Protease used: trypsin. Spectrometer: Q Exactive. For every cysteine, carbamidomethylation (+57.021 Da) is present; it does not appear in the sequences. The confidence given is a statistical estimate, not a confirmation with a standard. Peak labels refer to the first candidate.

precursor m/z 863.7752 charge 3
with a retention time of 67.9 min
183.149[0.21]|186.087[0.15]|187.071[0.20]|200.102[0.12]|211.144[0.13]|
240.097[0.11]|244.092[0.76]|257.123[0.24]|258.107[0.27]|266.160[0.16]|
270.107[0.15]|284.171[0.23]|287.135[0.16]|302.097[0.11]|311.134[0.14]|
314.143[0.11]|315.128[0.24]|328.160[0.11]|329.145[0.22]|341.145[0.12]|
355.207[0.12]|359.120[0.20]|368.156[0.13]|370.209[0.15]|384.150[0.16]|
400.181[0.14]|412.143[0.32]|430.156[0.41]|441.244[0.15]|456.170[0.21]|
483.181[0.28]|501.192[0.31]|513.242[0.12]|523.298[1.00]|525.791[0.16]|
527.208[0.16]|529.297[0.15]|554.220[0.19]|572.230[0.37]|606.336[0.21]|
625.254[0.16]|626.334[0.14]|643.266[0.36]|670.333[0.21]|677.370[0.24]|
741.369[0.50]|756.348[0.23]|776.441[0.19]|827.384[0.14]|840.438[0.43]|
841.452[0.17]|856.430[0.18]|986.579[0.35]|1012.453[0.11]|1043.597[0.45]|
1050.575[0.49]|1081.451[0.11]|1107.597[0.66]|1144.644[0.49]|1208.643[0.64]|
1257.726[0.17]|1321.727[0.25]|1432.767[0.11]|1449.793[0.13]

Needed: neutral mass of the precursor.
The value is 2588.304 Da, the product of (m/z − 1.00728) and 3.

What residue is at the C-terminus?
Lysine [K].

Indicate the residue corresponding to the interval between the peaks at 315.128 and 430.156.
The interval measures 115.028 and matches aspartate (D), residue mass 115.027.

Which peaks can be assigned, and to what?
284.17 is y2 +HK; 355.21 is y3 +A; 523.30 is y5 +PA; 670.33 is y6 +M[Oxidation]; 741.37 is y7 +A; 840.44 is y8 +V; 1050.58 is y10 +PI; 525.79 is y10²⁺; 1107.60 is y11 +G; 1208.64 is y12 +T; 1321.73 is y13 +L; 1449.79 is y14 +Q; 244.09 is b3 +AGD; 315.13 is b4 +A; 430.16 is b5 +D; 501.19 is b6 +A; 572.23 is b7 +A; 643.27 is b8 +A; 756.35 is b9 +L; 827.38 is b10 +A; 266.16 is y2-H2O; 606.34 is y6-CH4SO; 677.37 is y7-CH4SO; 776.44 is y8-CH4SO; 986.58 is y10-CH4SO; 1043.60 is y11-CH4SO; 1144.64 is y12-CH4SO; 1257.73 is y13-CH4SO; 1432.77 is y14-NH3; 412.14 is b5-H2O; 483.18 is b6-H2O; 554.22 is b7-H2O; 625.25 is b8-H2O; 287.14 is a4; 183.15 is int(PI-CO); 186.09 is int(AN); 187.07 is int(DA); 200.10 is int(AQ); 211.14 is int(PI); 257.12 is int(QQ); 258.11 is int(ADA); 302.10 is int(DAD); 314.14 is int(NAQ); 328.16 is int(AQQ); 329.15 is int(ADAA); 359.12 is int(GDAD); 370.21 is int(QQL); 441.24 is int(AQQL)

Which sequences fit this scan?
AGDADAAALANAQQLTGPIVAM[Oxidation]PAAHK
Posterior probability: 0.99
Could also be: -

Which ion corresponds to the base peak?
That's y5 at m/z 523.298, in other words the last 5 residues (PAAHK), charge 1+.

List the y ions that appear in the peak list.
y2, y3, y5, y6, y7, y8, y10, y11, y12, y13 and y14.